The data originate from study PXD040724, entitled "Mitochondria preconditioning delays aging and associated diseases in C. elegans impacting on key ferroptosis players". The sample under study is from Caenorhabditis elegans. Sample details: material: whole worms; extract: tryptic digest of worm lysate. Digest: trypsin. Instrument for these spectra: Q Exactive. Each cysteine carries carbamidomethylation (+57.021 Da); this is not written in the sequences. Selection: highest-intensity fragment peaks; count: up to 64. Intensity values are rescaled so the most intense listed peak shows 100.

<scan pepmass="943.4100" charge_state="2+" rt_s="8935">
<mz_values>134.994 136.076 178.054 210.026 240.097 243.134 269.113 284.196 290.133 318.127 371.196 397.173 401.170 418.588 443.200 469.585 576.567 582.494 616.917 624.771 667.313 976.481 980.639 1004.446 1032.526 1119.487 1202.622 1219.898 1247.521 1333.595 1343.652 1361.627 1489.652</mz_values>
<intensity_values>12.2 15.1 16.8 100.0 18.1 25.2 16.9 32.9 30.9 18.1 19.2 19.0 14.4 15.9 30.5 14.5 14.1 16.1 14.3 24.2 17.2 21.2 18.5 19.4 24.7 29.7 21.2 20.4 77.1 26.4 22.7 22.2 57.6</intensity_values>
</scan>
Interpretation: DGNRPWFMDQIEQSY (fairly confident, 90%)
Mods: none | Elemental formula: C83H116N22O27S | Theoretical neutral mass: 1884.8101 Da | Precursor mass error: -2.5 ppm | Share of listed intensity explained: 30% | From protein: Methionine aminopeptidase (map-1, Q965Y1) | Location: 357-371
What each peak is: {"136.076": "imm. Y", "269.113": "y2", "371.196": "int. QIE", "397.173": "y3", "443.200": "b4", "1004.446": "b8", "1247.521": "b10", "1489.652": "b12"}